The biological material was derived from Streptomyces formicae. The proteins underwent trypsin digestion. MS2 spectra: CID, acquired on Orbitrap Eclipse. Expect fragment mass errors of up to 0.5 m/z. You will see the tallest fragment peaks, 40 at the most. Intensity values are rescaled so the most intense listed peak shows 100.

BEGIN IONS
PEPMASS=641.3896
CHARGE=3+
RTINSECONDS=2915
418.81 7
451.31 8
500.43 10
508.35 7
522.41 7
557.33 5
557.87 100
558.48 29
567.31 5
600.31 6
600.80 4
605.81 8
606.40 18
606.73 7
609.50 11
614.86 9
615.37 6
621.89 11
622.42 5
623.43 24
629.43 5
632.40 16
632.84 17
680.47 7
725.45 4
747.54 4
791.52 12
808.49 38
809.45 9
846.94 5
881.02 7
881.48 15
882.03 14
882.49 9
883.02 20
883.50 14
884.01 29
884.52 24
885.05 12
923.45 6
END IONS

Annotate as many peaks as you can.
451.31 y1 +K[TMTpro], 522.41 y2 +A, 609.50 y3 +S, 680.47 y4 +A, 808.49 y5 +Q, 923.45 y6 +D, 418.81 b2(2+) +[TMTpro]-K[TMTpro]V, 500.43 b3(2+) +Y, 557.87 b4(2+) +D, 621.89 b5(2+) +Q, 809.45 y5 iso1

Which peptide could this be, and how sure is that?
[TMTpro]-K[TMTpro]VYDQASAK[TMTpro]
Est. probability: 99%

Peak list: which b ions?
b2, b3, b4 and b5.

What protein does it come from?
Maltose/maltodextrin ABC transporter, substrate binding periplasmic protein MalE (KY5_2223, A0A291Q685), residues 242 to 250.

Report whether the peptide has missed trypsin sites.
Missed cleavage count: 1; located after K1.